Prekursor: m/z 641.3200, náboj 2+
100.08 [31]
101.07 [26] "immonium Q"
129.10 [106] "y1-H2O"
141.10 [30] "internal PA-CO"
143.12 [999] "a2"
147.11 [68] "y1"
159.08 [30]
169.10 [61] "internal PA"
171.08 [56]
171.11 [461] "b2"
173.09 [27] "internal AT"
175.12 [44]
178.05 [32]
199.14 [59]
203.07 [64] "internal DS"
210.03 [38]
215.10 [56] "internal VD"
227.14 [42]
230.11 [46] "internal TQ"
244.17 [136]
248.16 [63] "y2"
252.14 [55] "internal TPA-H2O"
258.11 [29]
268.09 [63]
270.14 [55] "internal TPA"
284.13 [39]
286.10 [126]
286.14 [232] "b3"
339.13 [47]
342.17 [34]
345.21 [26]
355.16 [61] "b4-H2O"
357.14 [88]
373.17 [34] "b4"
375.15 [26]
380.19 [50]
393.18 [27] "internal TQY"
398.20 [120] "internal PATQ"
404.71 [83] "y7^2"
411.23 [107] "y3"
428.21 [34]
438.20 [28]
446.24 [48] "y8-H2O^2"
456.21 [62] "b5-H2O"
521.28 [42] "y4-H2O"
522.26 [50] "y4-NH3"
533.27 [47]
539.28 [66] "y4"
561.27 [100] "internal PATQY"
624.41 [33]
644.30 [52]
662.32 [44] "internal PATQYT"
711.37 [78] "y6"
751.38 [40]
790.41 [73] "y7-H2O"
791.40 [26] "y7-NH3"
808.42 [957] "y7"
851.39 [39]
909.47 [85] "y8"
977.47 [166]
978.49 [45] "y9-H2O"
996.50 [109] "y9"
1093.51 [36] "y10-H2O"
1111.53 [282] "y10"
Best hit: AVDSTPATQYTK (near certain)
Modified residues: none
Bond coverage: 9 of 11
Protein match: Uncharacterized protein (FUG_LOCUS55390, A0A4E9D3S5)
Measured neutral mass: 1280.625 Da
Stretches of unproven order: A1-V2, A7-T8

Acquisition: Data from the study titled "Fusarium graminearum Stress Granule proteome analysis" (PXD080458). Sampled organism(s): Fusarium graminearum. Protease used: trypsin. The spectra were recorded on Q Exactive.